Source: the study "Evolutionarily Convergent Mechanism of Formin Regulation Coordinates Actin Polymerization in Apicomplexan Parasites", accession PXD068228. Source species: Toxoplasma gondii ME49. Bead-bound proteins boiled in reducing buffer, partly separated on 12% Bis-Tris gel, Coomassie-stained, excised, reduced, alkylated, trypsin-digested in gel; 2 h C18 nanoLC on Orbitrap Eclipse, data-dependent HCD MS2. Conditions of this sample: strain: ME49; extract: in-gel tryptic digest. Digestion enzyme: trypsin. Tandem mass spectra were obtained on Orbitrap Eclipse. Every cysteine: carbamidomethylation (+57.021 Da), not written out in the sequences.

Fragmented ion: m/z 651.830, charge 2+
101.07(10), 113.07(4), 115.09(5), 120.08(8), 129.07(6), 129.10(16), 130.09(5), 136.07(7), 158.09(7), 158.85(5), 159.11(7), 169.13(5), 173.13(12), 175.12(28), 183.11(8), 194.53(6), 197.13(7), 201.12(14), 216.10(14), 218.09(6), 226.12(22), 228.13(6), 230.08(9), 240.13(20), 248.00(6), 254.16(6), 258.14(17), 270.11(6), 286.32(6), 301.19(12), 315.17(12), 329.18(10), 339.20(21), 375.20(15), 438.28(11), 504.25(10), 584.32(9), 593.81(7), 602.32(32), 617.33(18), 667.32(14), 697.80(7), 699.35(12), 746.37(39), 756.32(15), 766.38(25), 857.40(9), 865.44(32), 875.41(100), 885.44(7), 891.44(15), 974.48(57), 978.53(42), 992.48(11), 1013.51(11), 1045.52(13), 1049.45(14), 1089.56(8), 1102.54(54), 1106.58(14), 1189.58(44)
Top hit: LSGAVEELEAER (prob. 0.99)
Modified residues: none; Formula: C54H91N15O22; Calculated monoisotopic mass: 1301.6463 Da; Explained intensity: 55%; Bonds covered: 10 of 11; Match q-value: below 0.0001; Protein: PH domain-containing protein (TGME49_208340, S8GKP6); Residues: 995-1006; Organism: Toxoplasma gondii; Residues whose order the peaks leave open: A10-E11
Peak annotations: 101.07 internal-GA-CO, 129.07 internal-GA, 158.09 y1-NH3, 173.13 a2, 175.12 y1, 183.11 b2-H2O, 201.12 b2, 216.10 internal-SGA, 228.13 internal-GAV, 240.13 b3-H2O, 258.14 b3, 301.19 a4, 315.17 internal-SGAV, 329.18 b4, 375.20 y3, 504.25 y4, 617.33 y5, 746.37 y6, 857.40 y7-H2O, 875.41 y7, 974.48 y8, 1045.52 y9, 1102.54 y10, 1189.58 y11